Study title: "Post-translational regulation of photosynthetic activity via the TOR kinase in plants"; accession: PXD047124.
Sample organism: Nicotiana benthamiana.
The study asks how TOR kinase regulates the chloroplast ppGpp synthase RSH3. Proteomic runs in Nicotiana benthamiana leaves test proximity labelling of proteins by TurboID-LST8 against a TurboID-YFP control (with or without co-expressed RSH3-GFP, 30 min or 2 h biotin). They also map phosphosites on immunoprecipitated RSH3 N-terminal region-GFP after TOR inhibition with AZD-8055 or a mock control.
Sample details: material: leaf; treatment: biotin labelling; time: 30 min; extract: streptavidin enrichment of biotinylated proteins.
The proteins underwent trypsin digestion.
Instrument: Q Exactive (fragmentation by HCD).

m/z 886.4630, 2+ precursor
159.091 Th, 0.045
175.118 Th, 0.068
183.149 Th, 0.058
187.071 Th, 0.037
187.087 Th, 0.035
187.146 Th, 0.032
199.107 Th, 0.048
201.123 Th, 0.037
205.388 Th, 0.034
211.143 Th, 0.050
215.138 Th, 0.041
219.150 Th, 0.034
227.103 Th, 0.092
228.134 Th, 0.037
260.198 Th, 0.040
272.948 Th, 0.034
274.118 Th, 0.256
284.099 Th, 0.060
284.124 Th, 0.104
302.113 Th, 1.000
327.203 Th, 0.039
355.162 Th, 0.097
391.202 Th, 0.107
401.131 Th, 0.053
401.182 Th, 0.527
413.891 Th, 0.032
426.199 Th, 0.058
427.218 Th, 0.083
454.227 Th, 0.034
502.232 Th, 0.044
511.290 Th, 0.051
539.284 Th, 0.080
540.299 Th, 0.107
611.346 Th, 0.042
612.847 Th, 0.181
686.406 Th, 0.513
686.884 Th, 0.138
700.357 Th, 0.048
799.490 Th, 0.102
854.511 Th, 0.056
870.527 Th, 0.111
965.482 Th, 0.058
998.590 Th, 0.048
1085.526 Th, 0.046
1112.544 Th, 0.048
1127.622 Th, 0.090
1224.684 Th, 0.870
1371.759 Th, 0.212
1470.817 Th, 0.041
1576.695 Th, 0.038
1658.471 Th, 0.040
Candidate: DWVFPEQALPTDLIK, probability 99%
Mods: none
Elemental formula: C84H126N18O24
Precursor error: -4.4 ppm
Share of listed intensity explained: 78%
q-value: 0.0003
Interpreted peaks:
159.091  imm W
183.149  LP-CO internal
199.107  PT internal
211.143  LP internal
227.103  PE internal
260.198  y2
274.118  a2
284.099  b2-H2O
302.113  b2
355.162  PEQ internal
401.182  b3
426.199  PEQA internal
427.218  LPTD internal
502.232  FPEQ internal
539.284  PEQAL internal
540.299  PTDLI internal
612.847  y11²⁺
686.406  y6
799.490  y7
870.527  y8
998.590  y9
1127.622  y10
1224.684  y11
1371.759  y12
1470.817  y13